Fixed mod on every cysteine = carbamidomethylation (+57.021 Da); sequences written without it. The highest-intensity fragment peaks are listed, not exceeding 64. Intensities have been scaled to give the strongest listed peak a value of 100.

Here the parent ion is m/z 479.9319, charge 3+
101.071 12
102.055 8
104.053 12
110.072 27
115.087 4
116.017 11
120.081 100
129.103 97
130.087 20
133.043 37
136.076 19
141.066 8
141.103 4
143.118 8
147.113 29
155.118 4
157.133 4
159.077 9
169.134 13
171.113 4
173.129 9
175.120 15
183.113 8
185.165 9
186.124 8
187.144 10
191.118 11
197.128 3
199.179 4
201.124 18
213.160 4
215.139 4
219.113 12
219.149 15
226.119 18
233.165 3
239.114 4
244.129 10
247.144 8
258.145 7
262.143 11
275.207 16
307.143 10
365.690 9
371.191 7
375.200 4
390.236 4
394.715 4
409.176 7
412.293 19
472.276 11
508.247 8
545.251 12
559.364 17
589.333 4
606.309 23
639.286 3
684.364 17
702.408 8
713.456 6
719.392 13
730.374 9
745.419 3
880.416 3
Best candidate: KAVLFCLSEDKK (very strong)
Modified residues: only the fixed ones; Chemical formula: C64H108N16O19S; Error: +2.9 ppm; Matched intensity: 47%; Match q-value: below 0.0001; Observed mass: 1436.774 Da; Stretches of unproven order: K1-L4, S8-E9
Ions assigned:
120.081	Imm-F
129.103	y1-18
133.043	Imm-C(cam)
147.113	y1
606.309	y5
130.087	y1-17
412.293	b4
559.364	b5
275.207	y2
719.392	b6
102.055	Imm-E
183.113	b2-17
390.236	y3
141.103	b3-18(2+)

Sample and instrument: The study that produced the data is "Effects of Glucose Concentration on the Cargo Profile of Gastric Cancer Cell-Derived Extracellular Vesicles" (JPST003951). The sample was prepared from Mus musculus. The sample: strain: GAN-KP gastric cancer cells; material: extracellular vesicles from conditioned medium. Protease: trypsin. Spectra were acquired on Q Exactive.